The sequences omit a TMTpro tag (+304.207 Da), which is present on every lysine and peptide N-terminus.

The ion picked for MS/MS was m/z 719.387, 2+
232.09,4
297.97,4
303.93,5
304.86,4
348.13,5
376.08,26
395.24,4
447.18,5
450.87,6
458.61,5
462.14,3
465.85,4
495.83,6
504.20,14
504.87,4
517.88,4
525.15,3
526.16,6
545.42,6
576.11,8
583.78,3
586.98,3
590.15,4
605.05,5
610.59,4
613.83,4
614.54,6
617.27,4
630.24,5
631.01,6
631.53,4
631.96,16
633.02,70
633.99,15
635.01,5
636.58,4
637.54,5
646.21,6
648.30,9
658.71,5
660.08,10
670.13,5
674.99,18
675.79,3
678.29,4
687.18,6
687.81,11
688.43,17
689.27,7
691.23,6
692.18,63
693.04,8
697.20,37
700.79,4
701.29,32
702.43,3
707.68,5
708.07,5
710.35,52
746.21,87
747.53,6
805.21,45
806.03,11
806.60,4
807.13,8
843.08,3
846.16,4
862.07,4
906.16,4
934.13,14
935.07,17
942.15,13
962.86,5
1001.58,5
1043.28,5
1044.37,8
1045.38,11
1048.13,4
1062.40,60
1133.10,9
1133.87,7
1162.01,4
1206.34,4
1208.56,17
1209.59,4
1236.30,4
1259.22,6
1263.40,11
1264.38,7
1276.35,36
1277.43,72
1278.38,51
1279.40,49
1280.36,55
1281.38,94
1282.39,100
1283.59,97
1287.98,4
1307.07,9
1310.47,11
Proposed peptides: {"AQEIPVTGM(+31.99)R": "90%"}
Calculated mass: 1436.7618 Da | Matched intensity: 27% | Bonds covered: 6 of 9 | Residues the ladder does not order: V6-M9
Peaks accounted for: 297.97 -> y5²⁺, 692.18 -> y6, 805.21 -> y7, 934.13 -> y8, 1062.40 -> y9, 376.08 -> b1, 504.20 -> b2, 746.21 -> b4, 1263.40 -> b9, 1044.37 -> y9-H2O, 1045.38 -> y9-NH3, 348.13 -> a1, 710.35 -> prec-H2O²⁺, 693.04 -> y6+i, 806.03 -> y7+i, 1264.38 -> b9+i

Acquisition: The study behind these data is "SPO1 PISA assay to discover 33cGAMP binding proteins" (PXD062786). Taxon: Bacillus phage SPO1. Digested with trypsin. Instrument: Orbitrap Eclipse, CID. Expect fragment mass errors of up to 0.5 m/z.